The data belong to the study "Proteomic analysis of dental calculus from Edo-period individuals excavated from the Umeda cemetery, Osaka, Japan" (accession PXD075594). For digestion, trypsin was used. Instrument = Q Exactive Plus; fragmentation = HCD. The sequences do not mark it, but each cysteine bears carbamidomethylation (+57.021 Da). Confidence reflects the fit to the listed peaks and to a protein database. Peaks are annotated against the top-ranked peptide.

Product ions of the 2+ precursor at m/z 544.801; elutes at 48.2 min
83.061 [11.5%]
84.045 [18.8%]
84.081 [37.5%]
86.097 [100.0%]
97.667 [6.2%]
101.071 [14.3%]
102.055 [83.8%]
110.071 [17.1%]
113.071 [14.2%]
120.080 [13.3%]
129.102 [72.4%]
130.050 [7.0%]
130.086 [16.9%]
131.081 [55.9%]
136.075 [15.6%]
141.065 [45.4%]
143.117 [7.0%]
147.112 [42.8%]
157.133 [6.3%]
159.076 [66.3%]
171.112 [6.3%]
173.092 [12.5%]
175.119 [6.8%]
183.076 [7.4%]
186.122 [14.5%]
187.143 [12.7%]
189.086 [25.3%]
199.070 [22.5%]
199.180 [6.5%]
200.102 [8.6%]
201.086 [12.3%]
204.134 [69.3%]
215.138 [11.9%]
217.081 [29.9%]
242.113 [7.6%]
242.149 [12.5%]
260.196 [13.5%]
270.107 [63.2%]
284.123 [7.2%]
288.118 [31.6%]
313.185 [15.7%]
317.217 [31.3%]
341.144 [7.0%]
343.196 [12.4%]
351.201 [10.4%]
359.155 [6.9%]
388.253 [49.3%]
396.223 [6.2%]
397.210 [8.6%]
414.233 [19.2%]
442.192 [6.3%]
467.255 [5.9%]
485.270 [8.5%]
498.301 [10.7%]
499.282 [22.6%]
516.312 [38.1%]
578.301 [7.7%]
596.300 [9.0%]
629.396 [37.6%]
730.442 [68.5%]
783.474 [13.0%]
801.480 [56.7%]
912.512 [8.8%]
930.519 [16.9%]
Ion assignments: 147.112 y1; 204.134 y2; 317.217 y3; 388.253 y4; 516.312 y5; 629.396 y6; 730.442 y7; 801.480 y8; 930.519 y9; 159.076 b2; 288.118 b3; 359.155 b4; 129.102 y1-H2O; 130.086 y1-NH3; 186.122 y2-H2O; 499.282 y5-NH3; 783.474 y8-H2O; 912.512 y9-H2O; 141.065 b2-H2O; 270.107 b3-H2O; 341.144 b4-H2O; 442.192 b5-H2O; 131.081 a2; 143.117 internal LG-CO; 171.112 internal LG; 173.092 internal AT; 183.076 internal EA-H2O; 187.143 internal TL-CO; 189.086 internal SE-CO; 199.070 internal SE-H2O; 200.102 internal QA; 201.086 internal EA; 215.138 internal TL; 217.081 internal SE; 242.149 internal LQ; 313.185 internal LQA; 343.196 internal TLQ; 414.233 internal ATLQ; 84.045 imm(E-H2O); 84.081 imm(K-NH3); 86.097 imm(L/I); 101.071 imm(Q); 102.055 imm(E)
Peptide: ASEATLQALGK
Confidence in the match: high
Calculated monoisotopic mass: 1087.5873 Da
Order taken from the database: A1-S2